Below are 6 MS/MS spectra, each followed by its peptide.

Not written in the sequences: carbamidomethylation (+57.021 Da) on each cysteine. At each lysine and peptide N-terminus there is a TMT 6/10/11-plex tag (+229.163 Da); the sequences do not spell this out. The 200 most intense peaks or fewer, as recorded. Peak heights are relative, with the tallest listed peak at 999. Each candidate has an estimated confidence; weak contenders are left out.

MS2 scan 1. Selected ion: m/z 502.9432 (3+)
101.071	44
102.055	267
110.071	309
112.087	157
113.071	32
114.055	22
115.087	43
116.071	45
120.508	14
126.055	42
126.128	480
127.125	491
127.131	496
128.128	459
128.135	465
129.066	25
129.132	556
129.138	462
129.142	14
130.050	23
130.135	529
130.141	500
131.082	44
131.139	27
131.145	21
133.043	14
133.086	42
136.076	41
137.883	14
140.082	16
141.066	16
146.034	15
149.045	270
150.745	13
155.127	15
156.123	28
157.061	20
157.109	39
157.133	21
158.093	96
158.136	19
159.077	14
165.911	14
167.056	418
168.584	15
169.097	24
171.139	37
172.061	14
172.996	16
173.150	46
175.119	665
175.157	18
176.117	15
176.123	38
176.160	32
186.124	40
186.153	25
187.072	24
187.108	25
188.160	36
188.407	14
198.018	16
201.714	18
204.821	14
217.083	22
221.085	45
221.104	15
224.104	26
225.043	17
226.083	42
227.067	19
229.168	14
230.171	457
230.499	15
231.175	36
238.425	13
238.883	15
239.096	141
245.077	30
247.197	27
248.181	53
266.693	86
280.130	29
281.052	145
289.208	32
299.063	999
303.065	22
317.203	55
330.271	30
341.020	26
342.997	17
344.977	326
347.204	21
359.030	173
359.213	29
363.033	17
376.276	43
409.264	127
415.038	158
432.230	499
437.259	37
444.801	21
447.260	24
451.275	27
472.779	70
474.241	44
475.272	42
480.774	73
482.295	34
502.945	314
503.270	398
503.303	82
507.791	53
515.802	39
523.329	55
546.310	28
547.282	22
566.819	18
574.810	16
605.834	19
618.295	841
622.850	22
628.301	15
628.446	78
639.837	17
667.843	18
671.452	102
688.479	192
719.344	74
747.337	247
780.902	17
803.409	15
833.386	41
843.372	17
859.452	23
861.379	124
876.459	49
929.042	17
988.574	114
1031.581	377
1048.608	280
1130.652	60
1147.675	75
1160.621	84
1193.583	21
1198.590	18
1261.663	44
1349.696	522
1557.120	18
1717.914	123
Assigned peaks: 102.055 imm(E), 112.087 imm(R-NH3), 126.128 reporter, 127.125 reporter, 127.131 reporter, 128.128 reporter, 128.135 reporter, 129.132 reporter, 129.138 reporter, 129.142 reporter, 130.135 reporter, 130.141 reporter, 131.139 reporter, 131.145 reporter, 157.109 y1-H2O, 158.093 y1-NH3, 175.119 y1, 176.123 y1 isotope, 230.171 whole tag, 231.175 whole tag isotope, 347.204 y3, 359.213 b1, 474.241 b2, 480.774 b4++, 502.945 precursor+++, 547.282 y5, 574.810 y8++, 1031.581 b5, 1160.621 b6, 1261.663 b7
Possible identities:
1. EDKEAETAR | 0.90
Calculated mass: 1505.8091 Da
Explained intensity: 44%
Neutral mass: 1505.808 Da

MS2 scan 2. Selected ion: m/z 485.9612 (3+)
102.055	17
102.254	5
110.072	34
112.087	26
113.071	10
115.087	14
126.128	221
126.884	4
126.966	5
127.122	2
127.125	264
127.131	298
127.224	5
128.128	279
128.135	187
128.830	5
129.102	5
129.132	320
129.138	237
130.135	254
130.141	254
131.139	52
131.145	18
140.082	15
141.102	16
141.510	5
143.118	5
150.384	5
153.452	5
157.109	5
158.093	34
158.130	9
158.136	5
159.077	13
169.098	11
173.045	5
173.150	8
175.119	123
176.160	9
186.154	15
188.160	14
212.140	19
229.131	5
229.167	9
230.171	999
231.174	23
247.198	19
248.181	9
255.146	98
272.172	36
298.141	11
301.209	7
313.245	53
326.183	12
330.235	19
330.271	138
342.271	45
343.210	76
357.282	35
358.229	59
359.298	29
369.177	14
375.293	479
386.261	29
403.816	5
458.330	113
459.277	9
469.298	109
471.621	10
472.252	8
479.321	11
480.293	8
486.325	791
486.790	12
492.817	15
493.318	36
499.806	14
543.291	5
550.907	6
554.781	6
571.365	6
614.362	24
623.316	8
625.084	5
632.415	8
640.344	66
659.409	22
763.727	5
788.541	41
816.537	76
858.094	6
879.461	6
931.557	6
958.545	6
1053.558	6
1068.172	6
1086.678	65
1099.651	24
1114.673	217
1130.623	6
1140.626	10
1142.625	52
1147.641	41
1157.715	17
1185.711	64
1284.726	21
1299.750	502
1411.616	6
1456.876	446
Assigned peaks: 102.055 imm(E), 112.087 imm(R-NH3), 126.128 reporter, 127.122 reporter, 127.125 reporter, 127.131 reporter, 128.128 reporter, 128.135 reporter, 129.132 reporter, 129.138 reporter, 130.135 reporter, 130.141 reporter, 131.139 reporter, 131.145 reporter, 157.109 y1-H2O, 158.093 y1-NH3, 175.119 y1, 230.171 whole tag, 231.174 whole tag isotope, 255.146 y2-NH3, 272.172 y2, 326.183 y3-NH3, 330.235 a1, 343.210 y3, 358.229 b1, 459.277 b2, 472.252 y4, 492.817 b5++, 543.291 y5, 623.316 y6-NH3, 640.344 y6, 788.541 a3, 816.537 b3
Possible identities:
1. QTKPAEAPR | 0.90
Calculated mass: 1454.8611 Da
Explained intensity: 52%
Neutral mass: 1454.862 Da

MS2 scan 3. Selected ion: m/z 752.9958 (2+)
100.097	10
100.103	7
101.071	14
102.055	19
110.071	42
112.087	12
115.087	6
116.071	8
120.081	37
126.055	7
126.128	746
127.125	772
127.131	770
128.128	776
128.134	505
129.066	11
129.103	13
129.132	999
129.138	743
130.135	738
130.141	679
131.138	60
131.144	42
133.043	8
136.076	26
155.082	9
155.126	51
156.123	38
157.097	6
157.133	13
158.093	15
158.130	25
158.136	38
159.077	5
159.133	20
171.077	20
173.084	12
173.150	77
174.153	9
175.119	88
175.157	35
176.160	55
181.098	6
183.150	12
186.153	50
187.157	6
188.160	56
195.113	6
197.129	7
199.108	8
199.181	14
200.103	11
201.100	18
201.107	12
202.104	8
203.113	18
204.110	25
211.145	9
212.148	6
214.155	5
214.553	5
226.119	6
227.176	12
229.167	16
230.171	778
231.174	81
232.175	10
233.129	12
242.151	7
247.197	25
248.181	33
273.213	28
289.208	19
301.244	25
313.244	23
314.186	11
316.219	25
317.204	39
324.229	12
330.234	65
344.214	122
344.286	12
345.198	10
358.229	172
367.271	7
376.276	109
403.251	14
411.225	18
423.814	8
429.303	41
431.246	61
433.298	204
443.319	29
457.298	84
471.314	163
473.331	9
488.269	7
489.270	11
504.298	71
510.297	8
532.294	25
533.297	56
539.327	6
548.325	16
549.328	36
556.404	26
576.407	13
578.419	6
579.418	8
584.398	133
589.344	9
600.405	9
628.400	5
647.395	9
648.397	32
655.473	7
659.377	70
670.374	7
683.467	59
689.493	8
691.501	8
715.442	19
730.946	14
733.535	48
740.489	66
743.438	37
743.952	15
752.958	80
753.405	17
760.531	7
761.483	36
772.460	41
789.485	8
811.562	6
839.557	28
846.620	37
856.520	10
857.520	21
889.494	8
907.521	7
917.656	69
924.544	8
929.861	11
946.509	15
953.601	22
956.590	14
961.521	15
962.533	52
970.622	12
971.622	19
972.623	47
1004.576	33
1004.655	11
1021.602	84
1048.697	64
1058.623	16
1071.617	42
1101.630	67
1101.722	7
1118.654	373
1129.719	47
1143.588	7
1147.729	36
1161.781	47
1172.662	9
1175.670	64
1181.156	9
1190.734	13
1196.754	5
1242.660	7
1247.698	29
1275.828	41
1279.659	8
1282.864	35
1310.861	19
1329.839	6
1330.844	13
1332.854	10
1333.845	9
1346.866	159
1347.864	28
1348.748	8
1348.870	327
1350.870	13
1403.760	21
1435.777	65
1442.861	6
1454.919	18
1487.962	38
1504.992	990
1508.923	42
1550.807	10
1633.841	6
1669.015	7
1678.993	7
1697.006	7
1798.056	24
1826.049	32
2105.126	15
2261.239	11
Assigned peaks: 126.128 reporter, 127.125 reporter, 127.131 reporter, 128.128 reporter, 128.134 reporter, 129.132 reporter, 129.138 reporter, 130.135 reporter, 130.141 reporter, 131.138 reporter, 131.144 reporter, 230.171 whole tag, 231.174 whole tag isotope, 232.175 whole tag 2nd isotope, 316.219 a1, 344.214 b1, 376.276 y1, 429.303 a2, 457.298 b2, 659.377 b4, 733.535 y2, 772.460 b5, 846.620 y3, 917.656 y4, 1048.697 y5, 1101.722 a6, 1129.719 b6, 1161.781 y6, 1504.992 precursor
Possible identities:
1. NLMALKK | 0.90
Calculated mass: 1503.9779 Da
Explained intensity: 65%
Neutral mass: 1503.977 Da

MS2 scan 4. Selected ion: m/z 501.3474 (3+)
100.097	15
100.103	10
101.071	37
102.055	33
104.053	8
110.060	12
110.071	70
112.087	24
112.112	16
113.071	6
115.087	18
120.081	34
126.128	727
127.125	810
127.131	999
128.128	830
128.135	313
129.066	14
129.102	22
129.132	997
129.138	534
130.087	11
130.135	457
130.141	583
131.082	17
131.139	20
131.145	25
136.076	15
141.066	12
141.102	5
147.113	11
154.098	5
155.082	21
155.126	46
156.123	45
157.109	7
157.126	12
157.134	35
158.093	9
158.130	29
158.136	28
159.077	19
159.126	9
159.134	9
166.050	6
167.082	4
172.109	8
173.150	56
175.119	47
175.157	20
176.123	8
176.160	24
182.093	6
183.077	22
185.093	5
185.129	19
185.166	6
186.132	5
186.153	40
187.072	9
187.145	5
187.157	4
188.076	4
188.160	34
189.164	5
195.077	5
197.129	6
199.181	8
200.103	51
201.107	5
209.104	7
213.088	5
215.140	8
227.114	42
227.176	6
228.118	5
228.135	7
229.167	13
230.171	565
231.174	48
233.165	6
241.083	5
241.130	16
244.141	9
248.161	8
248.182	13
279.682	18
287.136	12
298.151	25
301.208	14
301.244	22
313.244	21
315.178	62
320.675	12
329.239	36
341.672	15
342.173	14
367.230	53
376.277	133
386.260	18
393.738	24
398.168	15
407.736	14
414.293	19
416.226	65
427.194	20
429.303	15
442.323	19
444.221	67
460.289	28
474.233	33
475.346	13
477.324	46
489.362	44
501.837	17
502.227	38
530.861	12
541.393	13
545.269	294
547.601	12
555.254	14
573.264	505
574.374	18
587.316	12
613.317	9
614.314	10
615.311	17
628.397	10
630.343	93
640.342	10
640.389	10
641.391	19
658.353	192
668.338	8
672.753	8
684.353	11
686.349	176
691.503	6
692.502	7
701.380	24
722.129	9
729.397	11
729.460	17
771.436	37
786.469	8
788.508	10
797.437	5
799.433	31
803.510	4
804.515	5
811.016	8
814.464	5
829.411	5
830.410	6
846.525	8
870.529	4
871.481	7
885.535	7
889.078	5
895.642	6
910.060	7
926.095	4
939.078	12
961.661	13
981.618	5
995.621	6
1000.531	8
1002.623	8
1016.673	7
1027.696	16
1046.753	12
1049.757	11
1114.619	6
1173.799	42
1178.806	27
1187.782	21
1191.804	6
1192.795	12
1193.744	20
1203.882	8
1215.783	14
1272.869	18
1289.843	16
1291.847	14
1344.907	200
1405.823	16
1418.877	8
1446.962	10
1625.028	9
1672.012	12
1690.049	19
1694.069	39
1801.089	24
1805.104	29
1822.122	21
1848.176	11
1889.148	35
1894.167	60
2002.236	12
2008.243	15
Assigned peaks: 102.055 imm(E), 126.128 reporter, 127.125 reporter, 127.131 reporter, 128.128 reporter, 128.135 reporter, 129.132 reporter, 129.138 reporter, 130.135 reporter, 130.141 reporter, 131.139 reporter, 131.145 reporter, 230.171 whole tag, 231.174 whole tag isotope, 301.244 a1, 329.239 b1, 376.277 y1, 442.323 b2, 475.346 y2, 530.861 y5++, 541.393 b3, 1027.696 b5, 1173.799 y6
Possible identities:
1. VIVKEVK | 0.90
Calculated mass: 1501.0212 Da
Explained intensity: 63%
Neutral mass: 1501.020 Da

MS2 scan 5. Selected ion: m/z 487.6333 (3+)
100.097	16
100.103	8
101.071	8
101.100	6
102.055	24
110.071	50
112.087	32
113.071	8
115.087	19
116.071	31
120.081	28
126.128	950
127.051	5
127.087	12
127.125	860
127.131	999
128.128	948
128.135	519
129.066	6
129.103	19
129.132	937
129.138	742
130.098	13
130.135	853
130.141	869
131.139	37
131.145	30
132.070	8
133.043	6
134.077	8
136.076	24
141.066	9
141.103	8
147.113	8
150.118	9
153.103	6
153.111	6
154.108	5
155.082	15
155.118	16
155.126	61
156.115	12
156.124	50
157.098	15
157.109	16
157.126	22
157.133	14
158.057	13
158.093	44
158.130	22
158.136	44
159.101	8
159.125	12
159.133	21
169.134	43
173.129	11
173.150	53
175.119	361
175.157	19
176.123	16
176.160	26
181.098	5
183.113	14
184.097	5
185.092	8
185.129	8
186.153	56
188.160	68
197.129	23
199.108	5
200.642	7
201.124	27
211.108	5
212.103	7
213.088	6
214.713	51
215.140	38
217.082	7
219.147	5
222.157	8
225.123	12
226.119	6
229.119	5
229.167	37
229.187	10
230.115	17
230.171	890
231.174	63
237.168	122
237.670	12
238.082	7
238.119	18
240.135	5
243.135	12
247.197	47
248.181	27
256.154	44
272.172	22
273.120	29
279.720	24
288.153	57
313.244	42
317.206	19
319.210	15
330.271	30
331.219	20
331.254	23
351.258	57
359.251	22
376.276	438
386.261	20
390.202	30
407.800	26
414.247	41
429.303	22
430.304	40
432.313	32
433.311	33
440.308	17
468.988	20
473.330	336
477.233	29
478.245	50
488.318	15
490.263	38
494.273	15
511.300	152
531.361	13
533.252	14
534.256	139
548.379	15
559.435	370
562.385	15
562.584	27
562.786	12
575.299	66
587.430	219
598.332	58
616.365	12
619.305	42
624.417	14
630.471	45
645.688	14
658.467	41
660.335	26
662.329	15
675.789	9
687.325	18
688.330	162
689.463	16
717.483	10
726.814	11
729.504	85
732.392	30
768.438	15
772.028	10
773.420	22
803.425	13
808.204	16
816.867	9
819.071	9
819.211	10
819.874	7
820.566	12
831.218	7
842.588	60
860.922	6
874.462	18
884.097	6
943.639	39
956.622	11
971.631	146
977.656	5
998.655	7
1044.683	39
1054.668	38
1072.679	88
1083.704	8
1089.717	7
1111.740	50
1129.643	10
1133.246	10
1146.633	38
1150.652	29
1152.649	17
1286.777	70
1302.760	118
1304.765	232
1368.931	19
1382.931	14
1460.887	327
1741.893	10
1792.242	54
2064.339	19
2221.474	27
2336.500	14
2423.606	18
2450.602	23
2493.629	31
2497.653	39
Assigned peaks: 102.055 imm(E), 112.087 imm(R-NH3), 126.128 reporter, 127.125 reporter, 127.131 reporter, 128.128 reporter, 128.135 reporter, 129.132 reporter, 129.138 reporter, 130.135 reporter, 130.141 reporter, 131.139 reporter, 131.145 reporter, 157.109 y1-H2O, 158.093 y1-NH3, 175.119 y1, 176.123 y1 isotope, 230.171 whole tag, 231.174 whole tag isotope, 273.120 y2-NH3, 490.263 y4, 559.435 a1, 587.430 b1, 619.305 y5, 630.471 a2, 658.467 b2, 729.504 b3, 732.392 y6, 803.425 y7, 842.588 b4, 874.462 y8, 943.639 a5, 971.631 b5, 1044.683 a6, 1054.668 b6-H2O, 1072.679 b6, 1286.777 b8, 1460.887 precursor
Possible identities:
1. KAALETVDR | 0.99
Calculated mass: 1459.8764 Da
Explained intensity: 70%
Neutral mass: 1459.878 Da

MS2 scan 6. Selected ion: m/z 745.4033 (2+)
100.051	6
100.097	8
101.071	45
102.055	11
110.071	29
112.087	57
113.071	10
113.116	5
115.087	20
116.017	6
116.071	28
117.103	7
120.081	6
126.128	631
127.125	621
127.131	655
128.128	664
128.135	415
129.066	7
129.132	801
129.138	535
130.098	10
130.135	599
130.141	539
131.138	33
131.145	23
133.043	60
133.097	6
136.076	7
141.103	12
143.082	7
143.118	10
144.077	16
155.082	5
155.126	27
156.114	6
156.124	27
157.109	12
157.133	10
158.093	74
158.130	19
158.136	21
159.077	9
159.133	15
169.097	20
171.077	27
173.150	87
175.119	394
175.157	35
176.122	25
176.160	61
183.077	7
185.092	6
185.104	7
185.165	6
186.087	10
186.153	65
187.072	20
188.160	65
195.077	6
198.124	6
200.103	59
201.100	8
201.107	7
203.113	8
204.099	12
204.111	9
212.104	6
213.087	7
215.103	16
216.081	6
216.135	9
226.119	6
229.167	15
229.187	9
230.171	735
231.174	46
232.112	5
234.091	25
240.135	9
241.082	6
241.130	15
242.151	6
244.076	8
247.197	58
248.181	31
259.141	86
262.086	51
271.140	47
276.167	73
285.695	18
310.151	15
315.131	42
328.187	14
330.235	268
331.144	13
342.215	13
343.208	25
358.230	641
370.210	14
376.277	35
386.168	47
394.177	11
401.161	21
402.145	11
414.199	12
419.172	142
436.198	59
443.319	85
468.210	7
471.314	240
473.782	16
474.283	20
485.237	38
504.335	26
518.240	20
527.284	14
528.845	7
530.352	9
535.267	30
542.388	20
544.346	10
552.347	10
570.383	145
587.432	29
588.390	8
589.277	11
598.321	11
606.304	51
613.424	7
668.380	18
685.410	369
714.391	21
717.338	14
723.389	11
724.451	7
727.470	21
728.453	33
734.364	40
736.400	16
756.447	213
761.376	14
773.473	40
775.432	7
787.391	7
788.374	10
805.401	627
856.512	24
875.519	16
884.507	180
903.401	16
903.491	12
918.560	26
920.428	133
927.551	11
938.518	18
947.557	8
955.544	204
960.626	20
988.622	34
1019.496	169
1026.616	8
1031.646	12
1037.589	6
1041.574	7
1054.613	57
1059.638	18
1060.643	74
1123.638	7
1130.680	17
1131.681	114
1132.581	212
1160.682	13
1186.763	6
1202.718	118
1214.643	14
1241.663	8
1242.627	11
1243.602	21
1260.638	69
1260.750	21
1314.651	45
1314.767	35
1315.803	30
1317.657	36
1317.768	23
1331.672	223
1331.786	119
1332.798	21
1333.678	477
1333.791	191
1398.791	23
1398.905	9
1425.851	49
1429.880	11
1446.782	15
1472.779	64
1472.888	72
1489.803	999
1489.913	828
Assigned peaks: 101.071 imm(Q), 112.087 imm(R-NH3), 126.128 reporter, 127.125 reporter, 127.131 reporter, 128.128 reporter, 128.135 reporter, 129.132 reporter, 129.138 reporter, 130.135 reporter, 130.141 reporter, 131.138 reporter, 131.145 reporter, 133.043 imm(C(cam)), 157.109 y1-H2O, 158.093 y1-NH3, 159.077 internal-DA-CO, 175.119 y1, 176.122 y1 isotope, 187.072 internal-DA, 200.103 internal-AQ, 201.107 internal-AQ isotope, 215.103 internal-VD, 230.171 whole tag, 231.174 whole tag isotope, 234.091 internal-CT-CO, 244.076 internal-CT-H2O, 259.141 y2-NH3, 262.086 internal-CT, 271.140 internal-AQA, 276.167 y2, 315.131 internal-DAQ, 328.187 internal-IVD, 330.235 a1, 331.144 internal-AVC, 358.230 b1, 370.210 internal-AQAV, 386.168 internal-DAQA, 414.199 internal-VDAQ, 419.172 y3-NH3, 436.198 y3, 443.319 a2, 471.314 b2, 518.240 y4-NH3, 535.267 y4, 542.388 a3, 570.383 b3, 589.277 y5-NH3, 606.304 y5, 668.380 b4-NH3, 685.410 b4, 717.338 y6-NH3, 728.453 a5, 734.364 y6, 736.400 precursor-H2O++, 756.447 b5, 787.391 y7-H2O, 788.374 y7-NH3, 805.401 y7, 856.512 a6, 884.507 b6, 903.401 y8-NH3, 920.428 y8, 927.551 a7, 938.518 b7-NH3, 955.544 b7, 1019.496 y9, 1026.616 a8, 1037.589 b8-NH3, 1054.613 b8, 1132.581 y10, 1214.643 b9, 1489.803 precursor
Possible identities:
1. QIVDAQAVCTR | 0.99
Calculated mass: 1488.7922 Da
Explained intensity: 74%
Neutral mass: 1488.792 Da

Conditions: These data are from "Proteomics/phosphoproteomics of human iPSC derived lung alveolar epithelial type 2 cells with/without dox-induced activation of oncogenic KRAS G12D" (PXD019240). Sampled organism(s): Homo sapiens. Human iPSC-derived alveolar epithelial type 2 cells (iAEC2s) engineered with a doxycycline-inducible oncogenic KRAS G12D cassette were used to model the earliest events of lung adenocarcinoma initiation. Dox-exposed and vehicle-exposed cells were compared by TMT-labelled deep proteomics and phosphoproteomics; all eight samples were pooled in one TMT set, so every run holds both conditions. Proteins were proteolysed with trypsin. Instrument for these spectra: Q Exactive HF-X. Where isotope peaks gave a fragment's charge, it was converted to its singly charged m/z.